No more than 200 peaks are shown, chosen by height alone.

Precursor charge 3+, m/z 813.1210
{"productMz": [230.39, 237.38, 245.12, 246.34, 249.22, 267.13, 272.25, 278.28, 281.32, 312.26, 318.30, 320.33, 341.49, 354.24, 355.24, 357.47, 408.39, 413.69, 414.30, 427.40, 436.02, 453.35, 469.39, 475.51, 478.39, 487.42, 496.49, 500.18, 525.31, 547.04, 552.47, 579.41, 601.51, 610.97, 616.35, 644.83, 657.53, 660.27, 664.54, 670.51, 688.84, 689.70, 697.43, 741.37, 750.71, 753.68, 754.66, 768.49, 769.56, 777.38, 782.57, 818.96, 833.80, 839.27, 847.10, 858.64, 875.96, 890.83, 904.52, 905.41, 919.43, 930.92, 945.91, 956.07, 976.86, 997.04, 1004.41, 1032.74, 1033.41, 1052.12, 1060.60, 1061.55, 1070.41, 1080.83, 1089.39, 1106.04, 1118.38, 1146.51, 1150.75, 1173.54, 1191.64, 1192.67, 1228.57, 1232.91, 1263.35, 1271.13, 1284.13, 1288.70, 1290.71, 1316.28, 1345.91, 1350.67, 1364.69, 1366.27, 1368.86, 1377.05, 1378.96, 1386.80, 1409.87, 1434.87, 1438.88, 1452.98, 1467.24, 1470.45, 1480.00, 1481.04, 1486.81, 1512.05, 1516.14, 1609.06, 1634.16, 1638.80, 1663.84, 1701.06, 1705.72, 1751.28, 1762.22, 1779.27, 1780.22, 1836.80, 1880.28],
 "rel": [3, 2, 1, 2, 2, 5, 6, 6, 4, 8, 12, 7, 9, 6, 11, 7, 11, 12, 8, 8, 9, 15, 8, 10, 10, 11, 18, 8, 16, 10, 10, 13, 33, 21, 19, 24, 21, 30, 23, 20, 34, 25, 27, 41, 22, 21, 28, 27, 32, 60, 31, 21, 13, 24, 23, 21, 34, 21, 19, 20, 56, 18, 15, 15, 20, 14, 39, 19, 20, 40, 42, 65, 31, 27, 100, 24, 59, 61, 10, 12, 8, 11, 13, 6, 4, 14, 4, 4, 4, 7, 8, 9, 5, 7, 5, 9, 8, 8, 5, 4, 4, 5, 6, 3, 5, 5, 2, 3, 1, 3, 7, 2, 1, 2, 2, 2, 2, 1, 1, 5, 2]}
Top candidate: KNLAGPVEIIGNIM(cam)EISNLLNK (prob. 0.55); or (cam)-KNLAGPVEIIGNIMEISNLLNK (prob. 0.10)
Identified fragments (first sequence):
487.42  y4
601.51  y5 +N
1118.38  y9
616.35  y10(2+) +I
1345.91  y11 +N
427.40  b4
547.04  b11(2+)
754.66  b14(2+) +NIM(cam)
818.96  b15(2+) +E
875.96  b16(2+) +I
919.43  b17(2+) +S
1089.39  b20(2+) +NLL
1146.51  b21(2+) +N
469.39  y4-H2O
670.51  y6-H2O
664.54  y11-H2O(2+)
904.52  b9-H2O
1032.74  b19(2+) or y19-H2O(2+)

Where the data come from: Sample origin: Homo sapiens. Recorded for this sample: strain: MDA-MB-231; material: cells; extract: avidin pulldown of biotinylated proteins. Digestion was done with trypsin. Instrument = LTQ Orbitrap Velos. The fragment scans are low resolution (about ±0.5 m/z).